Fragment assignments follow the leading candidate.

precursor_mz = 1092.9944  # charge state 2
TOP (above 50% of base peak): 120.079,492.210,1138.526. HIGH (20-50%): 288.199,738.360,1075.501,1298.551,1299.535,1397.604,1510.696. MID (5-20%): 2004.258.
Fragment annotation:
  288.199 y2+ +LR
  1138.526 y10+
  1298.551 y11+ +C[+57.0215]
  1510.696 y13+ +IV
  120.079 F immonium
Interpretation: LTQDGC[+57.0215]IVC[+57.0215]PSTDSTFDLR
Assignment confidence: 60%

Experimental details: The sample is from Arabidopsis thaliana. Proteins were digested with trypsin. Peptides were fragmented with HCD and the spectra were recorded on Orbitrap Exploris 480.